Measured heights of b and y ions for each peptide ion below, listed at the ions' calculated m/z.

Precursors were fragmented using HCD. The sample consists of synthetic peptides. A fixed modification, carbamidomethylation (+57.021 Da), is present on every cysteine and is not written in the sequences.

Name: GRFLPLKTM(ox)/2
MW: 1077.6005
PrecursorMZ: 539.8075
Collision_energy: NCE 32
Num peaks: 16
166.053 41 y1
214.130 8 b2
267.101 67 y2
286.171 8 b5++
361.198 5 b3
395.196 15 y3
406.761 3 b7++
457.285 34 b8++
474.282 35 b4
571.335 3 b5
605.333 18 y5
684.419 72 b6
718.417 3 y6
812.514 100 b7
865.485 2 y7
913.562 6 b8

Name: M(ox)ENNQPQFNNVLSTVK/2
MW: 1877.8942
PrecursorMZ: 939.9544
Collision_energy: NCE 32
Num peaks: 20
147.113 5 y1
246.181 5 y2
277.085 17 b2
347.229 5 y3
391.128 11 b3
434.261 17 y4
505.171 17 b4
547.345 15 y5
623.843 5 y11++
633.230 24 b5
646.413 5 y6
730.282 1 b6
760.456 7 y7
874.499 12 y8
1021.568 12 y9
1149.626 6 y10
1246.679 100 y11
1374.738 3 y12
1488.781 4 y13
1602.823 1 y14

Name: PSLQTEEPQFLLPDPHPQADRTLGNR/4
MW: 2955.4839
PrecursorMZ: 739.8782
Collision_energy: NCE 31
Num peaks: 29
175.119 4 y1
185.092 2 b2
298.176 1 b3
358.712 1 y6++
422.222 2 y11+++
426.235 4 b4
451.744 1 y8++
454.573 9 y12+++
525.266 9 y14+++
527.282 2 b5
562.961 3 y15+++
564.299 15 y10++
632.829 1 y11++
656.325 5 b6
681.355 100 y12++
724.715 2 y19+++
785.368 14 b7
787.395 49 y14++
831.443 2 y7
843.937 11 y15++
844.426 9 y22+++
882.420 1 b8
900.479 7 y16++
924.807 2 y24+++
974.013 4 y17++
1010.479 13 b9
1086.569 2 y19++
1157.547 6 b10
1270.631 3 b11

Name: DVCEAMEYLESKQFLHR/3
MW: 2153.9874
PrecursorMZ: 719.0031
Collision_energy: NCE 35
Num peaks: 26
175.119 72 y1
215.103 72 b2
312.178 52 y2
350.698 2 y5++
375.133 37 b3
414.746 5 y6++
425.262 35 y3
458.262 23 y7++
504.176 10 b4
522.783 14 y8++
572.330 44 y4
575.213 6 b5
579.325 29 y9++
660.857 50 y10++
700.389 59 y5
725.378 45 y11++
790.898 64 y12++
826.417 100 y13++
828.484 24 y6
890.938 50 y14++
915.516 61 y7
970.953 65 y15++
1044.558 59 y8
1157.643 32 y9
1320.706 19 y10
1449.749 5 y11

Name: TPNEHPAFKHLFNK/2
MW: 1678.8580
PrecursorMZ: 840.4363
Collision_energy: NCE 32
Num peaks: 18
147.113 9 y1
199.108 15 b2
261.156 28 y2
408.224 25 y3
442.193 44 b4
521.308 11 y4
579.252 41 b5
619.843 10 y10++
636.828 10 b11++
658.367 17 y5
684.365 9 y11++
710.362 18 b12++
741.386 15 y12++
767.383 12 b13++
789.912 14 y13++
1004.568 10 y8
1101.620 100 y9
1272.648 13 b11

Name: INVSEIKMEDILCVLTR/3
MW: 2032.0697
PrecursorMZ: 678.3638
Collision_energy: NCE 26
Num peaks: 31
175.119 4 y1
228.134 75 b2
276.167 11 y2
324.679 14 y5++
327.203 18 b3
381.221 14 y6++
389.251 18 y3
414.235 4 b4
437.763 1 y7++
488.319 21 y4
543.277 6 b5
580.287 14 b10++
636.829 11 b11++
648.350 71 y5
656.361 5 b6
689.365 12 y11++
693.371 6 b12++
745.907 14 y12++
761.434 38 y6
810.428 14 y13++
853.944 100 y14++
874.518 9 y7
879.462 2 b15++
903.479 99 y15++
960.500 44 y16++
989.545 10 y8
1118.587 4 y9
1159.566 18 b10
1249.628 6 y10
1272.650 13 b11
1385.734 4 b12

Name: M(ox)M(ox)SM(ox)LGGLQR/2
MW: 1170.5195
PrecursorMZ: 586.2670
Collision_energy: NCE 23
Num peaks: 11
175.119 29 y1
295.078 68 b2
303.178 19 y2
473.283 25 y4
529.146 23 b4
530.305 100 y5
642.230 28 b5
643.389 30 y6
790.424 30 y7
869.357 19 b8
877.456 87 y8

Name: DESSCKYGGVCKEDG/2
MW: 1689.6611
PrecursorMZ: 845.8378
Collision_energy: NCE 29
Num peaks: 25
245.077 44 b2
332.109 17 b3
419.141 8 b4
448.204 33 y4
579.172 7 b5
608.234 39 y5
636.771 11 y11++
680.287 18 y12++
686.287 12 b12++
707.266 11 b6
723.803 79 y13++
750.808 88 b13++
764.324 14 y7
788.324 37 y14++
808.322 100 b14++
821.346 45 y8
870.330 31 b7
927.351 10 b8
984.409 39 y9
1083.441 25 b10
1112.504 16 y10
1243.472 17 b11
1272.535 14 y11
1359.567 8 y12
1446.599 6 y13

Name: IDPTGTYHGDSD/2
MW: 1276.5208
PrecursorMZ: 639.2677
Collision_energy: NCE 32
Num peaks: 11
134.045 4 y1
221.077 8 y2
229.118 19 b2
525.212 100 y10++
530.184 28 y5
693.247 9 y6
794.295 6 y7
851.317 49 y8
952.364 62 y9
1049.417 48 y10
1164.444 5 y11